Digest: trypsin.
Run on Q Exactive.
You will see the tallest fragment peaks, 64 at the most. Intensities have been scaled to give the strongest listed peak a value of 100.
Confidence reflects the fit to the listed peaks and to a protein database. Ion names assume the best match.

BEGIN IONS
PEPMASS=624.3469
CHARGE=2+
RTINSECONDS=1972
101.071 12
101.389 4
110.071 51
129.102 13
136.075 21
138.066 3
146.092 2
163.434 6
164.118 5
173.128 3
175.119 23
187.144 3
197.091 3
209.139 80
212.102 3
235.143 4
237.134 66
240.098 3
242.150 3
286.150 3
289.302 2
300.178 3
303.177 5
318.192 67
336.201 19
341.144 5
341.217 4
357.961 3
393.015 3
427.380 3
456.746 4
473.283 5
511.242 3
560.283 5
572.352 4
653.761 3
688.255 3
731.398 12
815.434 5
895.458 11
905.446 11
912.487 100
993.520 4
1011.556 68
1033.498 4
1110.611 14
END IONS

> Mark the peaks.
912.487 [y8] | 209.139 [a2] | 1011.556 [y9] | 318.192 [b3-H2O] | 237.134 [b2] | 110.071 [imm. H] | 175.119 [y1] | 336.201 [b3] | 101.071 [imm. Q] | 895.458 [y8-NH3] | 473.283 [y4] | 815.434 [y7] | 341.144 [int PNE] | 303.177 [y2] | 572.352 [y5] | 456.746 [y8^2] | 286.150 [y2-NH3] | 212.102 [int PN]

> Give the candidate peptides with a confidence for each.
1. HVVPNEVAVQR	99%

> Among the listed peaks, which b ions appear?
b2 and b3.

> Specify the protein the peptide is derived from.
Gelsolin (GSN, P20305), residues 168 to 178; it is shared, with other genes numbering 33.

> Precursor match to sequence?
The error is +0.8 ppm, given a calculated m/z of 624.3464.

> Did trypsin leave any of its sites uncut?
The peptide contains none.